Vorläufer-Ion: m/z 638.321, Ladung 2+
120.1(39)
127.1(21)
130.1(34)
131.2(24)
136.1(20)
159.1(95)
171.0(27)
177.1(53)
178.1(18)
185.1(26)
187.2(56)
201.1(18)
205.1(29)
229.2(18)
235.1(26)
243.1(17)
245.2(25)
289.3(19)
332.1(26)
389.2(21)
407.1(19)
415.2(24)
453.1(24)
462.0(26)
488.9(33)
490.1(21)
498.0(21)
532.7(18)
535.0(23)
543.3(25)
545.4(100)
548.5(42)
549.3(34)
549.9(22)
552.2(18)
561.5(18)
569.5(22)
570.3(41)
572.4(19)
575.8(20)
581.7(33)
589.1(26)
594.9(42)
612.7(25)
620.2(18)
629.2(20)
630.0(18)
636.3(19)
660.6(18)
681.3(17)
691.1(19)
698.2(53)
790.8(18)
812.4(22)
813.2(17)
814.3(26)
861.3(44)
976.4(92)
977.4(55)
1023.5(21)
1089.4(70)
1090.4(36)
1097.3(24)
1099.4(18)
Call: SVIDYQTHFR[+10.0083]
Certainty: 99%
Modified residues: a heavy SILAC label on R10
Monoisotopic mass: 1274.6283 Da
Bonds covered: 8 of 9
Neutral mass: 1274.627 Da
Fragment assignments: 185.1 = y1, 332.1 = y2, 570.3 = y4, 698.2 = y5, 861.3 = y6, 976.4 = y7, 488.9 = y7^2+, 1089.4 = y8, 545.4 = y8^2+, 594.9 = y9^2+, 187.2 = b2, 415.2 = b4, 552.2 = y4-18, 681.3 = y5-17, 159.1 = a2, 629.2 = precursor-18^2+, 120.1 = immonium F, 136.1 = immonium Y, 977.4 = y7 13C, 1090.4 = y8 13C

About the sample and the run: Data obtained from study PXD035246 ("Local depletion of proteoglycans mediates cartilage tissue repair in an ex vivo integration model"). The sample derives from Sus scrofa domesticus. Recorded for this sample: material: articular cartilage explant; medium: SILAC DMEM with 10% dialyzed FBS, heavy arginine and lysine. Protein cleavage by trypsin. Mass spectrometer Orbitrap Fusion Lumos, fragmentation HCD. The fragment scans are low resolution (about ±0.5 m/z).